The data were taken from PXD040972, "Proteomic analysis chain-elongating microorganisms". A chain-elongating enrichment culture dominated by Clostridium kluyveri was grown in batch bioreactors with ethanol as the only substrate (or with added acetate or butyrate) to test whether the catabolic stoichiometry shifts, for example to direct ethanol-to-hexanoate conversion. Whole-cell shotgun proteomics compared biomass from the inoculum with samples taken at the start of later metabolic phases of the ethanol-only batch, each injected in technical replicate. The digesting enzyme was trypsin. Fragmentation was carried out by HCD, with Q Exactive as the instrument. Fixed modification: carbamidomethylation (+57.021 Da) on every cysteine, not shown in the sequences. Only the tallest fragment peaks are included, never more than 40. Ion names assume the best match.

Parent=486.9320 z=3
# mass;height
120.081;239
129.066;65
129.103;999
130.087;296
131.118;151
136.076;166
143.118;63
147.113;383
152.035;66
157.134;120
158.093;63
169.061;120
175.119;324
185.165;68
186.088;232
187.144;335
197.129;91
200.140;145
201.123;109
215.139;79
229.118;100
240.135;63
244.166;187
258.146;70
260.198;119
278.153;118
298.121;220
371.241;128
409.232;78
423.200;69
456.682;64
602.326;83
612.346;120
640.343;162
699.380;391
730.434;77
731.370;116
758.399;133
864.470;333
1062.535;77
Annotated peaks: y1 +K at 147.113, y2 +I at 260.198, b6 at 640.343, b10 at 1062.535, y1-H2O at 129.103, y1-NH3 at 130.087, b4-NH3 at 423.200, a6 at 612.346
Candidates, best first:
  RPGESLHLGDHIK	probable
Elemental formula: C63H103N21O19 | Theoretical neutral mass: 1457.7739 Da | Precursor error: +0.2 ppm | Explained intensity: 33% | Bonds covered: 4 of 12 | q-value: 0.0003 | Neutral mass: 1457.774 Da